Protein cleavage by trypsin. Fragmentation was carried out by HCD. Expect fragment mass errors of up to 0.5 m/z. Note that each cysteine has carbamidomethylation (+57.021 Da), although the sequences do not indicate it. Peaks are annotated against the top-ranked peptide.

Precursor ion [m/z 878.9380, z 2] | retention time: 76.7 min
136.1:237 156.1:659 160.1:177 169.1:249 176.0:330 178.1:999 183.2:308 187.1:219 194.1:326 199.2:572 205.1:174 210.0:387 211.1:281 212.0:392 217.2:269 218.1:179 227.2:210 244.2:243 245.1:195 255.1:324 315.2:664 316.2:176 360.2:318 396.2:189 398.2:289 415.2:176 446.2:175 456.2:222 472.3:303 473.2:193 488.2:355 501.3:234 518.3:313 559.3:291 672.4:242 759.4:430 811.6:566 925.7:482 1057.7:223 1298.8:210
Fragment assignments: 156.1 -> y1, 255.1 -> y2, 415.2 -> y3, 472.3 -> y4, 559.3 -> y5, 759.4 -> y7, 1057.7 -> y10, 398.2 -> y3-NH3, 183.2 -> a2, 672.4 -> y6 or a6
Candidate peptides:
1) LPFDQVNAISISGCVH [0.99]
Formula: C77H121N21O24S
Theoretical neutral mass: 1755.8614 Da
Mass error: +0.0 ppm
Backbone bonds with an ion: 7 of 15
Observed mass: 1755.861 Da
Peptide ends: one end was not made by the enzyme